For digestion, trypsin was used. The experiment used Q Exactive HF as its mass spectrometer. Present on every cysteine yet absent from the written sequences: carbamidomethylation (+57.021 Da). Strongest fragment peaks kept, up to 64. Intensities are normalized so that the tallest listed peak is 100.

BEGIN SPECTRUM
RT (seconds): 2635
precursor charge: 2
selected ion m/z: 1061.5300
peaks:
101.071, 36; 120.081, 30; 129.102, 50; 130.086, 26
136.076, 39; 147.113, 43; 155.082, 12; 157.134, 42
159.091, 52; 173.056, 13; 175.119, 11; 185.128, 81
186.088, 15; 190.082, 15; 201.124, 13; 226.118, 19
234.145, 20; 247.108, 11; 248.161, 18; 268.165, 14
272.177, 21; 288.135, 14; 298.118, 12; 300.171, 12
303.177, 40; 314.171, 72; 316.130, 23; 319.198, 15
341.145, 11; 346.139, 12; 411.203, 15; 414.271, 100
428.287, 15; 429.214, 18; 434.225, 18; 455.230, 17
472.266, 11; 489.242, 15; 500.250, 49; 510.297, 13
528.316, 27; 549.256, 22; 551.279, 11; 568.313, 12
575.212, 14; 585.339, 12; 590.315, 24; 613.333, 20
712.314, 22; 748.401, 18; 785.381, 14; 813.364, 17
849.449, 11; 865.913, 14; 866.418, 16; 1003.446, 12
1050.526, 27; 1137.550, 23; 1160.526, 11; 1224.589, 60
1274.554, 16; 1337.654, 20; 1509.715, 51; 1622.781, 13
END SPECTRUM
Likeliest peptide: ALEWLGDISSGGSTGYNPGLK
How sure: high, 98%
Modifications: none | Error: +3.6 ppm | Intensity explained: 65% | Bonds covered: 13 of 20 | Residues whose order the peaks leave open: A1-L2, G6-D7, G11-S13, G15-Y16, P18-L20
Annotation: 147.113: y1+, 414.271: y4+, 528.316: y5+, 748.401: y7+, 849.449: y8+, 1050.526: y11+, 1137.550: y12+, 1224.589: y13+, 1337.654: y14+, 1509.715: y16+, 185.128: b2+, 314.171: b3+, 500.250: b4+, 613.333: b5+, 785.381: b7+, 129.102: y1-H2O+, 130.086: y1-NH3+, 157.134: a2+, 585.339: a5+, 155.082: int. PG, 173.056: int. GD, 201.124: int. IS, 268.165: int. PGL, 272.177: int. WL-CO, 288.135: int. EW-CO, 298.118: int. EW-H2O, 300.171: int. WL, 316.130: int. EW, 411.203: int. LEW-H2O, 429.214: int. LEW, 136.076: imm Y, 159.091: imm W